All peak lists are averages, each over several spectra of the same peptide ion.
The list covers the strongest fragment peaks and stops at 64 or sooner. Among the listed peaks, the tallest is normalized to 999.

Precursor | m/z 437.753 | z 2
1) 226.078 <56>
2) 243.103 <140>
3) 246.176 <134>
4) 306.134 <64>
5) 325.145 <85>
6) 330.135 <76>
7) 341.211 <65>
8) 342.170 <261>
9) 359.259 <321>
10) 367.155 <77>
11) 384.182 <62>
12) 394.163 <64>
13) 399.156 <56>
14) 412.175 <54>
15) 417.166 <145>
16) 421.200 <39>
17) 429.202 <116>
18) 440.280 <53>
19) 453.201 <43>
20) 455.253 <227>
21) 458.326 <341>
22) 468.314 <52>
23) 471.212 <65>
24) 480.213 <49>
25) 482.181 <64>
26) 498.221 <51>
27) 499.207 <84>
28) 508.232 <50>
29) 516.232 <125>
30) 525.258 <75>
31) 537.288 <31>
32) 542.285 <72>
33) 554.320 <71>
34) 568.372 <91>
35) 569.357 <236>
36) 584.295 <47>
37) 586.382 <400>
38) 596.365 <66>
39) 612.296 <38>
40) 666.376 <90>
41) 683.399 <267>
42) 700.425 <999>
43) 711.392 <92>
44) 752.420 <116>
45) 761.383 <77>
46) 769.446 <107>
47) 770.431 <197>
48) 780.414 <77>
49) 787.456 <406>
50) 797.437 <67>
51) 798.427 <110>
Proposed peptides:
1. SSNQVLVK | 99%
Mods: none
Formula: C37H67N11O13
Bond coverage: 6 of 7
Residues whose order the peaks leave open: V7-K8
Assigned peaks: 246.176 y_2, 359.259 y_3, 458.326 y_4, 586.382 y_5, 700.425 y_6, 787.456 y_7, 417.166 b_4, 516.232 b_5, 569.357 y_5-17, 683.399 y_6-17, 769.446 y_7-18, 770.431 y_7-17, 399.156 b_4-18, 498.221 b_5-18, 499.207 b_5-17, 243.103 int NQ, 330.135 int SNQ, 341.211 int QVL, 342.170 int NQV, 429.202 int SNQV, 440.280 int QVLV, 455.253 int NQVL

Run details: Sample organism: Zea mays. Frag. method: CID.